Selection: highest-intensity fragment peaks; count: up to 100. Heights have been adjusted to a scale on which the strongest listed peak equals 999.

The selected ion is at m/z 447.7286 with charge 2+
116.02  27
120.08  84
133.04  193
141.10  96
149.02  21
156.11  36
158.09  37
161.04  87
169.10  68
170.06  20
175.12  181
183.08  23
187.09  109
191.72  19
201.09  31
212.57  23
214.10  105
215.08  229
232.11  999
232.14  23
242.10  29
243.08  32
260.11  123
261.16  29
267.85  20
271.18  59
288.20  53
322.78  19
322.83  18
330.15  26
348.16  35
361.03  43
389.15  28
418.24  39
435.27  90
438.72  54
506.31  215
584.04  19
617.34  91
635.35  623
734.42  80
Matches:
- C[+57.0215]VEAFLR - confident
Mods: carbamidomethylation on C1
Theoretical neutral mass: 893.4429 Da
Precursor mass error: -0.3 ppm
Matched intensity: 75%
Bond coverage: 6 of 6
Taxon: Salmo salar
Order not shown by the fragments: none
Assigned peaks:
  232.11 a2+
  635.35 y5+
  506.31 y4+
  133.04 a1+
  175.12 y1+
  260.11 b2+
  617.34 y5-H2O+
  435.27 y3+
  120.08 imm. F
  734.42 y6+
  271.18 y2-NH3+
  438.72 parent-H2O++
  288.20 y2+
  418.24 y3-NH3+
  158.09 y1-NH3+
  348.16 internal EAF
  201.09 internal EA
  261.16 internal FL
  242.10 b2-H2O+
  389.15 b3+
  330.15 internal EAF-H2O
  183.08 internal EA-H2O

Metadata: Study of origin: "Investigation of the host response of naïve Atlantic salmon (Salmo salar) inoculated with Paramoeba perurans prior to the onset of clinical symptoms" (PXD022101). The sample under study is from Salmo salar. The sample: material: blood serum. The proteins had been digested by trypsin. Fragmentation was carried out by HCD, with Q Exactive as the instrument.